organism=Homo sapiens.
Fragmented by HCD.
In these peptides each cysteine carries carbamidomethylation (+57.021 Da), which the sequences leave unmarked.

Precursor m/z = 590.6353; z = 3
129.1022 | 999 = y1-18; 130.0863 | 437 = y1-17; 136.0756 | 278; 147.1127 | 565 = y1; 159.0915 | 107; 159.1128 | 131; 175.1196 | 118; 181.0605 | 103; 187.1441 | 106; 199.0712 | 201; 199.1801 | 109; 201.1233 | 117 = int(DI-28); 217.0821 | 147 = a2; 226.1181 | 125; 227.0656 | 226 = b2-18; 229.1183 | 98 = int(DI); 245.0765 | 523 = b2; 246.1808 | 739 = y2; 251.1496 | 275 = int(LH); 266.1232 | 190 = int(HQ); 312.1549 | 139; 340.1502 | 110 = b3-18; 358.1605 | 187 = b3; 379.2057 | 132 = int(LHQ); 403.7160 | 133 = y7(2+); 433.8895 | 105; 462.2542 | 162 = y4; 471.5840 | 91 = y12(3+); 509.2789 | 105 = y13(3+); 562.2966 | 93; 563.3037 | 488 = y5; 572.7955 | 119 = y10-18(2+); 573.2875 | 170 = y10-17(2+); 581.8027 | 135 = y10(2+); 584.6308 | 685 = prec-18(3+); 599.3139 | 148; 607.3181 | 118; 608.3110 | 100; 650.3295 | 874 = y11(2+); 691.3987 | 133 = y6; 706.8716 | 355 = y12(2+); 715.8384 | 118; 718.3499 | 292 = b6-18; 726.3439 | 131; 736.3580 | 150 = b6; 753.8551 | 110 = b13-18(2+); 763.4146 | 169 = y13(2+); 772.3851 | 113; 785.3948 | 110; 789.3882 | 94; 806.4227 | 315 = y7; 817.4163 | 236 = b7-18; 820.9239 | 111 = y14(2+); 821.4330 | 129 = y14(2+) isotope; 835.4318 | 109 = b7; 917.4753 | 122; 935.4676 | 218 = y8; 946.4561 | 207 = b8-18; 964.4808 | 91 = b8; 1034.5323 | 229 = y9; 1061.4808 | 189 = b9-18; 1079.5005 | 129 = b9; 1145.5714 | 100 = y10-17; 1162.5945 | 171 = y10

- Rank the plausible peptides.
  EDILHQVEN[+0.9840]KTSEVK (0.99)